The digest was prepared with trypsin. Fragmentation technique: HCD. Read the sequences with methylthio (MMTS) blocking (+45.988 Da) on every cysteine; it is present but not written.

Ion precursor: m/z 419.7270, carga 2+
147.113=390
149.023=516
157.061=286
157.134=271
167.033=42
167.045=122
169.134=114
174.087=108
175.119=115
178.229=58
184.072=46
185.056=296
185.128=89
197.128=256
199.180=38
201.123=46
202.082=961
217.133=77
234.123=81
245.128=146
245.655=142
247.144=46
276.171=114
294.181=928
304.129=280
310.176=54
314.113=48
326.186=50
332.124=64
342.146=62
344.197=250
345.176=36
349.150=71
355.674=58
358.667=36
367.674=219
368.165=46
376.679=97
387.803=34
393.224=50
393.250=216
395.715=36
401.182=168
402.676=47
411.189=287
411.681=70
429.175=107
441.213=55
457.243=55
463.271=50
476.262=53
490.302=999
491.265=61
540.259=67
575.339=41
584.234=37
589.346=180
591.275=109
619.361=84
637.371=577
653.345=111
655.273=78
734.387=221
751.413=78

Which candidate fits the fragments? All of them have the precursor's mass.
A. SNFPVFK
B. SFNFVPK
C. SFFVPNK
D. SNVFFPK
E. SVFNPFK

A, which is SNFPVFK. Matched b and y ions: 9 for A, 5 for B, 2 for C, 4 for D and 3 for E.

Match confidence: secure
Ion assignments: y4 (490.302); b2 (202.082); y2 (294.181); y5 (637.371); y1 (147.113); b2-NH3 (185.056); int PV (197.128); int FPV (344.197); y6-NH3 (734.387); y3 (393.250); int FP (245.128); y4^2 (245.655); y2-H2O (276.171); int PV-CO (169.134); a2 (174.087); b4-NH3 (429.175); y6 (751.413); int FP-CO (217.133); b3 (349.150); b3-NH3 (332.124); int FPVF (491.265); b2-H2O (184.072); int VF (247.144)